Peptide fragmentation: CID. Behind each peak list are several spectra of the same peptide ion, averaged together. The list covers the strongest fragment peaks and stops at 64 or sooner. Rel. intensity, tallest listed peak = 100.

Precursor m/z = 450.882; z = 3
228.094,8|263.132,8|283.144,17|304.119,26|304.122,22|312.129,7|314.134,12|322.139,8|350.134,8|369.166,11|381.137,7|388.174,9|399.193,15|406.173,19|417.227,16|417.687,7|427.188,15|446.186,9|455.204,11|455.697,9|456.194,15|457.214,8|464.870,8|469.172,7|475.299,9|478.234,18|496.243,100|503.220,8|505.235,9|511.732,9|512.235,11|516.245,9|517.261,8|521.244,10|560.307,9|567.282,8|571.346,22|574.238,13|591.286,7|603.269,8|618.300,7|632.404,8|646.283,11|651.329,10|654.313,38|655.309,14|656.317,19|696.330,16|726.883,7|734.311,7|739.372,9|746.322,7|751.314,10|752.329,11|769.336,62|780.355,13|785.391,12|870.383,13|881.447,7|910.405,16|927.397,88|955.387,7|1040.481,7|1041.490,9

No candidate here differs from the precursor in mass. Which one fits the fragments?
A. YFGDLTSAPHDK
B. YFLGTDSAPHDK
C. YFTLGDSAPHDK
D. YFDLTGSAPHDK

YFLGTDSAPHDK (B). Count of matched b and y ions: 5 for A, 8 for B, 6 for C and 5 for D.

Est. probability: 99%
Fragment assignments: a2 283.144 | y3 399.193 | y8-17(2+) 427.188 | y9-18(2+) 455.204 | y9-17(2+) 455.697 | y4-18 478.234 | y4 496.243 | y10-18(2+) 511.732 | y10-17(2+) 512.235 | y5 567.282 | y6 654.313 | y6 iso1 655.309 | y7-18 751.314 | y7 769.336 | y8 870.383 | y9 927.397 | y10 1040.481